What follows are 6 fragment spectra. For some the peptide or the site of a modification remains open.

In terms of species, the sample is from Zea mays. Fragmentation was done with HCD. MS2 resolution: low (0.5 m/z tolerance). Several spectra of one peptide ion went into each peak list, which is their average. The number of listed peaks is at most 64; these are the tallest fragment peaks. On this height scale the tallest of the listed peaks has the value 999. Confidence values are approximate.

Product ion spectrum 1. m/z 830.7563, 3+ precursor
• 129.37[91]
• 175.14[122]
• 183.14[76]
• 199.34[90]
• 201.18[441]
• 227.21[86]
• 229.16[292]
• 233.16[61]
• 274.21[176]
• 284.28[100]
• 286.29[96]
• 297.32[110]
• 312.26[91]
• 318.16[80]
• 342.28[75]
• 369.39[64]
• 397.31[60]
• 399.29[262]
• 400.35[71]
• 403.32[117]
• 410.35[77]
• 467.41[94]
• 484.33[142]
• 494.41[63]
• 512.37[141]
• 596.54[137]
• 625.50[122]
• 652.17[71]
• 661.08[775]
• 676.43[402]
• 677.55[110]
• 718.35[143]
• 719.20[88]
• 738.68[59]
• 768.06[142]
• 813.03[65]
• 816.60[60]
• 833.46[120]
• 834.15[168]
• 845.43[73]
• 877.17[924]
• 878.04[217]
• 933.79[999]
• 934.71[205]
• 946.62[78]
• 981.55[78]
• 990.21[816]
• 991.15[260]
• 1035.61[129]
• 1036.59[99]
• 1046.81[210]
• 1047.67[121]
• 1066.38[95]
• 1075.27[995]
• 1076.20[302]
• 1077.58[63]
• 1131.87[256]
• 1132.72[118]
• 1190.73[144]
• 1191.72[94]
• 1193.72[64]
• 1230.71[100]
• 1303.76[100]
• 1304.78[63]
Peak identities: 175.14 y1 +R, 274.21 y2 +V, 403.32 y3 +E, 676.43 y6 +SGE, 1035.61 y9 +PFD, 596.54 y10²⁺ +R, 661.08 y11²⁺ +E, 718.35 y12²⁺ +D, 833.46 y14²⁺ +MV, 877.17 y15²⁺ +S, 933.79 y16²⁺ +L, 990.21 y17²⁺ +L, 1046.81 y18²⁺ +L, 1075.27 y19²⁺ +G, 1131.87 y20²⁺ +L, 229.16 b2 +DL, 342.28 b3 +L, 399.29 b4 +G, 512.37 b5 +L, 625.50 b6 +L, 738.68 b7 +L, 494.41 b5-H2O, 201.18 a2, 484.33 a5, 768.06 y13²⁺ or b14-H2O²⁺, 400.35 b4 13C, 677.55 y6 13C, 1036.59 y9 13C
Call: DLLGLLLSMVDERPFDSGEEVR
Assignment confidence: 0.99

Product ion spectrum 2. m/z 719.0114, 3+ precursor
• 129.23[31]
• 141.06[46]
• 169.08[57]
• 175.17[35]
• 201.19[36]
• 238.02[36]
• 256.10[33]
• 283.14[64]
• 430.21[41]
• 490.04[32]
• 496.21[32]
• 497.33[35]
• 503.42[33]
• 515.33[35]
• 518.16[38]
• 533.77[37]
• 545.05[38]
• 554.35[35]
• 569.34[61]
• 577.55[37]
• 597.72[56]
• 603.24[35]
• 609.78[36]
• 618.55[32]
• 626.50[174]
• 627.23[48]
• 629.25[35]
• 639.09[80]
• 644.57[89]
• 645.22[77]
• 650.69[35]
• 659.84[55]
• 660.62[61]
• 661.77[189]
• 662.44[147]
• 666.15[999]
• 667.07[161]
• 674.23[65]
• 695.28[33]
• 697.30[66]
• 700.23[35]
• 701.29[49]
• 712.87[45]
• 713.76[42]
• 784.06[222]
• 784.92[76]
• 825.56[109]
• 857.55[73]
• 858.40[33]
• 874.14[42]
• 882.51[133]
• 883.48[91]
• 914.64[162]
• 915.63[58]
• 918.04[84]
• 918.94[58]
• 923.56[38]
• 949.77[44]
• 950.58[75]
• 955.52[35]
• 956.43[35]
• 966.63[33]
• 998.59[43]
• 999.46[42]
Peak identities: 175.17 y1 +R, 503.42 y5, 697.30 y7 +PP, 533.77 y11²⁺, 569.34 y12²⁺ +A, 626.50 y14²⁺ +GG, 661.77 y15²⁺ +A, 784.06 y17²⁺ +ED, 857.55 y18²⁺ +M(+15.99), 914.64 y19²⁺ +N(+0.98), 950.58 y20²⁺ +A, 666.15 y21³⁺ +P, 256.10 b3 +ASP, 141.06 b2-H2O, 700.23 b7-H2O, 701.29 b7-NH3
Call: ASPAN(+0.98)M(+15.99)EDAGGAAAARPPLAGSR
Assignment confidence: 0.99

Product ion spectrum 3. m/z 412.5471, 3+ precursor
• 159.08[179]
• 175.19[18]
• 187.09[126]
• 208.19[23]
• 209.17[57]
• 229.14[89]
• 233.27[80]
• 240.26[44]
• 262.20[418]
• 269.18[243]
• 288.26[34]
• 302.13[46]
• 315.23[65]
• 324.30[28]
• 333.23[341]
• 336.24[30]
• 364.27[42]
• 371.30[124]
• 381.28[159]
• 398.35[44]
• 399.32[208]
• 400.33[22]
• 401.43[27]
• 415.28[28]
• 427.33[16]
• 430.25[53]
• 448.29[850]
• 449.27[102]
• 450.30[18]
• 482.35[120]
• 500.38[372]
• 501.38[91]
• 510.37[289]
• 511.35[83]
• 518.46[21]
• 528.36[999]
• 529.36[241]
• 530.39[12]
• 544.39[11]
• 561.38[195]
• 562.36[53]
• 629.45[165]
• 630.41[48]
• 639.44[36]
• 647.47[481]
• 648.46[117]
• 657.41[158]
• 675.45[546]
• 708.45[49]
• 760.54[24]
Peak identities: 262.20 y2 +DK, 333.23 y3 +A, 448.29 y4 +D, 561.38 y5 +L, 708.45 y6 +F, 399.32 b3 +ERL, 528.36 b4 +E, 675.45 b5 +F, 315.23 y3-H2O, 430.25 y4-H2O, 269.18 b2-NH3, 381.28 b3-H2O, 510.37 b4-H2O, 657.41 b5-H2O, 371.30 a3, 500.38 a4, 400.33 b3 13C, 449.27 y4 13C, 529.36 b4 13C, 562.36 y5 13C
Call: ERLEFLDADK
Assignment confidence: 0.99

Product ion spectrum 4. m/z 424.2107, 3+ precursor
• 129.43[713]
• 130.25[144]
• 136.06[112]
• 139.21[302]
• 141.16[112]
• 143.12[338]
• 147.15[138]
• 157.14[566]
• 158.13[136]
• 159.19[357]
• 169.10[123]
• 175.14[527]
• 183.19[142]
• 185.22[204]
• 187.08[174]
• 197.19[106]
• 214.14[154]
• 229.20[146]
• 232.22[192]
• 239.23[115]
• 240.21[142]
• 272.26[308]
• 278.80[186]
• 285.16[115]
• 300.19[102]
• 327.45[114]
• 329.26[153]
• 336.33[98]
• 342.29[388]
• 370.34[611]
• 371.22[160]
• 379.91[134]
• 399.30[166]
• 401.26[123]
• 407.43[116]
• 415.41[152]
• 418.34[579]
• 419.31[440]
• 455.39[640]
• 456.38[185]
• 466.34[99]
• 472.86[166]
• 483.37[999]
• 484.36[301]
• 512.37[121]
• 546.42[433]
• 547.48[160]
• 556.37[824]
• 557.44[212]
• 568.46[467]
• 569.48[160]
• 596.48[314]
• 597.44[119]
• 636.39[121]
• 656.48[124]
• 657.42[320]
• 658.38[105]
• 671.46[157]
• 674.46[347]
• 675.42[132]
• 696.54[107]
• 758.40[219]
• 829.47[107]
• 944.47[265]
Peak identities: 175.14 y1 +R, 272.26 y2 +P, 419.31 y3 +F, 556.37 y4 +H, 278.80 y4²⁺, 671.46 y5 +N(+0.98), 336.33 y5²⁺, 758.40 y6 +S, 379.91 y6²⁺, 829.47 y7 +A, 415.41 y7²⁺, 944.47 y8 +D, 472.86 y8²⁺, 143.12 b2 +AA, 214.14 b3 +A, 157.14 y1-H2O, 401.26 y3-H2O, 418.34 precursor-H2O³⁺, 557.44 y4 13C
Call: AAAIDASN(+0.98)HFPR
Assignment confidence: 0.99

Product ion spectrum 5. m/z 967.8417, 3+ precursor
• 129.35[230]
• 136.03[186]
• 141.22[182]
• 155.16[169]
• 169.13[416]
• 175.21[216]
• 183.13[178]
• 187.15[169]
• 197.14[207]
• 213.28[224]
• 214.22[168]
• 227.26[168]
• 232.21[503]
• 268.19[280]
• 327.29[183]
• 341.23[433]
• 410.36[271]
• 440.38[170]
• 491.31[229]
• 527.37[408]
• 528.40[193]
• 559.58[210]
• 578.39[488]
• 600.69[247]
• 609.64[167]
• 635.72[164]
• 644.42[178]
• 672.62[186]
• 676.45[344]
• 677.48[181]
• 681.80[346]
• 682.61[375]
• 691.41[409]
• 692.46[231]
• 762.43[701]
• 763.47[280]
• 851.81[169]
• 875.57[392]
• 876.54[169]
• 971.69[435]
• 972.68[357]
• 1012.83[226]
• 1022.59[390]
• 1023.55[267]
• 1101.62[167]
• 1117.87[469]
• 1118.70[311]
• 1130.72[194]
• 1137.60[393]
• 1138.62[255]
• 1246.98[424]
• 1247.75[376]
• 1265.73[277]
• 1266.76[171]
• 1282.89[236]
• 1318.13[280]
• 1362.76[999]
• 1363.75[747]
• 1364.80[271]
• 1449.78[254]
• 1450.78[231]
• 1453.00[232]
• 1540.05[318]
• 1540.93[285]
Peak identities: 175.21 y1 +R, 232.21 y2 +G, 491.31 y5 +SGD, 578.39 y6 +S, 691.41 y7 +L, 762.43 y8 +A, 875.57 y9 +L, 1022.59 y10 +F, 1137.60 y11 +D, 1265.73 y13 +GA, 1362.76 y14 +P, 681.80 y14²⁺, 1449.78 y15 +S, 1246.98 y24²⁺, 1318.13 y26²⁺ +AA, 169.13 b2 +AP, 268.19 b3 +V, 410.36 b5 +AA, 1117.87 b11, 559.58 b11²⁺, 1453.00 b14 +TSF, 1540.05 b15 +S, 141.22 a2, 692.46 y7 13C, 763.47 y8 13C, 876.54 y9 13C, 1023.55 y10 13C, 1118.70 b11 13C, 1138.62 y11 13C, 1266.76 y13 13C, 1363.75 y14 13C, 1450.78 y15 13C, 1540.93 b15 13C
Call: APVAAPIRDLLTSFSPGADFLALSSGDGR
Assignment confidence: 0.99

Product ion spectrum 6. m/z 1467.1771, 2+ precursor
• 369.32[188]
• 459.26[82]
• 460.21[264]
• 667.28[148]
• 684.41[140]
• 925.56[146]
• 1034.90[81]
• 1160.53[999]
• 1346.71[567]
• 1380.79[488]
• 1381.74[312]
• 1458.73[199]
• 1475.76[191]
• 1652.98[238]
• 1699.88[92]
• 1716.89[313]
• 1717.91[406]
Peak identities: 1160.53 y10, 1716.89 y15, 459.26 b4, 1699.88 y15-NH3, 684.41 b6-H2O, 1346.71 y12 or b12, 1717.91 y15 13C
Call: EISEENFPTAVEIQADGPNM(+15.99)QINQDK
Assignment confidence: 0.60
Other candidates: another sequence or form 0.40